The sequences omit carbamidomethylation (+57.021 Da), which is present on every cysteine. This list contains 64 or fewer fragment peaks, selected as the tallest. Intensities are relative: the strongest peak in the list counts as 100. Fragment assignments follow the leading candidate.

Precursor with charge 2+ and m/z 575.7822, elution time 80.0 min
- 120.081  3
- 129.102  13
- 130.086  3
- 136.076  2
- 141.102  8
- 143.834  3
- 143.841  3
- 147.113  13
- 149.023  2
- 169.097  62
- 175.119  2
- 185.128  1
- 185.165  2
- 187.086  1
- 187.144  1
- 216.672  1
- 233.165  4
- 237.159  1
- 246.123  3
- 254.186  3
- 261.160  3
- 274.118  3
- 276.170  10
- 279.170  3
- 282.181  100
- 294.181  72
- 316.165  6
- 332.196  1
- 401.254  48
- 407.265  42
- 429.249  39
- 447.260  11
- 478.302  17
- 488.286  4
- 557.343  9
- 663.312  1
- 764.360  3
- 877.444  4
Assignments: 175.119: y1 +R | 663.312: y5 | 764.360: y6 +T | 877.444: y7 +L | 274.118: b2 +SW | 246.123: a2
Candidate: SWLTVEEMR (prob. 0.90)
Elemental formula: C50H79N13O16S
Theoretical neutral mass: 1149.5488 Da
Share of listed intensity explained: 3%
Cleavages seen: 4 of 8
Source protein: Amino-acid permease inda1 (A0A0F7SGX4)
Measured neutral mass: 1149.550 Da
Residues the ladder does not order: S1-W2, V5-M8

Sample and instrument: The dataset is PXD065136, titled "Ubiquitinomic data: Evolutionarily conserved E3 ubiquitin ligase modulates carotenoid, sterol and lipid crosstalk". Species: Phaffia rhodozyma. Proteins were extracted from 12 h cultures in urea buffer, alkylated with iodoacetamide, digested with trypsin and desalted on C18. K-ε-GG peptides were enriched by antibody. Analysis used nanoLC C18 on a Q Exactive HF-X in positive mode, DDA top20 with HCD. Sample details: strain: CBS 6938; genotype: wild type; material: cells; time: 12 h culture; extract: K-ε-GG ubiquitin remnant peptide enrichment. Peptides were produced with trypsin as the protease. Precursors were fragmented using HCD; instrument: Q Exactive HF-X.